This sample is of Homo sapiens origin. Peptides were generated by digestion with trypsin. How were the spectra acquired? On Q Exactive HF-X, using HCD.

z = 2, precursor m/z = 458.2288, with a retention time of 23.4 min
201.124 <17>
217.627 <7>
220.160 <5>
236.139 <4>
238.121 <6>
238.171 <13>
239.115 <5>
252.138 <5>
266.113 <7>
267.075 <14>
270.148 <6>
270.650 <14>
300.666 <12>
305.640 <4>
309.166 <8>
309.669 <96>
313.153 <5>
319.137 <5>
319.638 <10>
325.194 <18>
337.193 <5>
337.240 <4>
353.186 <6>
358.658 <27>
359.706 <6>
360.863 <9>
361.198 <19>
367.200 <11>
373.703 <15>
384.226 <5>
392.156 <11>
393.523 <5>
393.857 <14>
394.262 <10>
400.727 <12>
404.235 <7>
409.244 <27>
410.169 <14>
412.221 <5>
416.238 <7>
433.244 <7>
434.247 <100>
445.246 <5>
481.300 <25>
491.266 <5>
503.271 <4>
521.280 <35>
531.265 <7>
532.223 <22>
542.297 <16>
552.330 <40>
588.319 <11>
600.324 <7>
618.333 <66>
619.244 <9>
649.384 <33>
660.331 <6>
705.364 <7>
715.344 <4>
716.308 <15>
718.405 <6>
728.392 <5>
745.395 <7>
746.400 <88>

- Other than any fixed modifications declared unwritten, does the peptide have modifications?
  Yes, this peptide has phosphorylation on S2 and a SILAC label on K9.

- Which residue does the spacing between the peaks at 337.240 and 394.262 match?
  That is a gap of 57.022, so it matches glycine (G) (residue mass 57.021).

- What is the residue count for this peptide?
  Peptide length = 9 residues.

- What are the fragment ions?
  238.171 [y2+ +SK(+4)], 337.240 [y3+ +V], 394.262 [y4+ +G], 552.330 [y6+ +AS], 649.384 [y7+ +P], 325.194 [y7++], 267.075 [b2+ +VS(ph)], 220.160 [y2-H2O+], 718.405 [y8-H3PO4+], 359.706 [y8-H3PO4++], 409.244 [precursor-H3PO4++], 313.153 [internal PASG], 412.221 [internal PASGV]

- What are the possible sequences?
  VS(ph)PASGVSK(+4)
P(correct): 99%
Could also be: nothing close

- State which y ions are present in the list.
  y2, y3, y4, y6 and y7.

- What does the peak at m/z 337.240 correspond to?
  That's y3+ at m/z 337.240, in other words the last 3 residues (VSK), charge 1+.

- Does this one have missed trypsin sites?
  No, none.

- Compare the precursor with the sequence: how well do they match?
  We calculate m/z 458.2279, so the error is +2.0 ppm.